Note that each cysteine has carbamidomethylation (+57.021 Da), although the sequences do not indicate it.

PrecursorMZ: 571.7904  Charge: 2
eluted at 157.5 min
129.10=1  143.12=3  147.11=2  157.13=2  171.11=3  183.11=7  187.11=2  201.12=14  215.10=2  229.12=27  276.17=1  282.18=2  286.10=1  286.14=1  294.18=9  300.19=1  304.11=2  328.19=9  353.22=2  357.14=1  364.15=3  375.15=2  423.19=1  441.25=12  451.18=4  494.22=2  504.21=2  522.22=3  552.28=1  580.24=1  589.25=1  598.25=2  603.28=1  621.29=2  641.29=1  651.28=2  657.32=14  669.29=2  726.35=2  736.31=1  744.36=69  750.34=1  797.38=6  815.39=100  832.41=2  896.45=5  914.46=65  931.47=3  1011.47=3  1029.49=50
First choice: LDVASSEFFK [firm, 99%]
Modifications: none
Chemical formula: C53H79N11O17
Intensity explained: 91%
Bond coverage: 8 of 9
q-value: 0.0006
Species: Schaalia odontolytica
Precursor neutral mass: 1141.566 Da
Cleavage: one end was not made by the enzyme
Residues whose order the peaks leave open: S6-E7
Annotation:
815.39 y(7)
744.36 y(6)
914.46 y(8)
1029.49 y(9)
229.12 b(2)
201.12 a(2)
657.32 y(5)
441.25 y(3)
328.19 b(3)
294.18 y(2)
797.38 y(7)-H2O
896.45 y(8)-H2O
451.18 int(SSEF)
171.11 int(VA)
1011.47 y(9)-H2O
143.12 int(VA-CO)
364.15 int(SEF)
147.11 y(1)
726.35 y(6)-H2O
187.11 int(DV-CO)
304.11 int(SSE)
375.15 int(ASSE)
215.10 int(DV)
300.19 a(3)
286.14 int(DVA)
129.10 y(1)-H2O
286.10 int(SSE-H2O)
276.17 y(2)-H2O
552.28 y(4)-H2O

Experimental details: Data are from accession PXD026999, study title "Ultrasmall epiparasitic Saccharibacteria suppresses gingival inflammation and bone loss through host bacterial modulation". The analysed material came from Schaalia odontolytica. Experimental condition: material: cell wall; medium: brain heart infusion (BHI) broth; time: 24 h growth; extract: mutanolysin-released cell wall proteins. The peptides result from digestion with trypsin. Source instrument: Orbitrap Fusion.